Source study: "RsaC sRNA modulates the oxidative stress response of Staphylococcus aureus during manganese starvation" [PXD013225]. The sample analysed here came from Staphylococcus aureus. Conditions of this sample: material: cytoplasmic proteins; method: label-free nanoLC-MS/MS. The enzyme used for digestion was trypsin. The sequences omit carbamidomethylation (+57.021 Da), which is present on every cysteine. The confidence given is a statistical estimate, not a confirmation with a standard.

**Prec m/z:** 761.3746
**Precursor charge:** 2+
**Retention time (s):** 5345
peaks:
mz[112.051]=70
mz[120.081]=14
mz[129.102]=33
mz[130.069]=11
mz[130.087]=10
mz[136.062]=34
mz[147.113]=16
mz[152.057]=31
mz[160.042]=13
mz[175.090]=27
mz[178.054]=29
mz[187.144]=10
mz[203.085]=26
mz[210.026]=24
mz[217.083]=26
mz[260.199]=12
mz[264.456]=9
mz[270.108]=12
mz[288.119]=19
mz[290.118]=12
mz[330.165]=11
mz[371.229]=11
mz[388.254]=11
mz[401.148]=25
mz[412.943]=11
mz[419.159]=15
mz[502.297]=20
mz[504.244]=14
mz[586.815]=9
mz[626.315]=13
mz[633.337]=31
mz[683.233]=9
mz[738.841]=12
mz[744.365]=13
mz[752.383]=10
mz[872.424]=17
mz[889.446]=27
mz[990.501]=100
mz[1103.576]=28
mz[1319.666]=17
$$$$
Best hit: MASEITQQMNQIK
Confidence in the match: 99%
PTMs: none; Formula: C62H108N18O22S2; Theoretical neutral mass: 1520.7327 Da; Mass error: +1.3 ppm; Matched intensity: 63%; From protein: Histidine protein kinase SaeS (saeS, Q99VR8); Position in protein: 105-117; Precursor neutral mass: 1520.735 Da; Order not shown by the fragments: M1-A2
Peaks accounted for: 990.50 [y8] | 129.10 [y1-H2O] | 633.34 [y5] | 1103.58 [y9] | 175.09 [a2] | 889.45 [y7] | 203.09 [b2] | 217.08 [internal SE] | 401.15 [b4-H2O] | 502.30 [y4] | 288.12 [internal ASE] | 872.42 [y7-NH3] | 1319.67 [y11] | 147.11 [y1] | 419.16 [b4] | 744.37 [y6-NH3] | 270.11 [internal ASE-H2O] | 290.12 [b3] | 260.20 [y2] | 371.23 [y3-NH3] | 388.25 [y3] | 330.17 [internal SEI] | 752.38 [parent-H2O²⁺] | 130.09 [y1-NH3]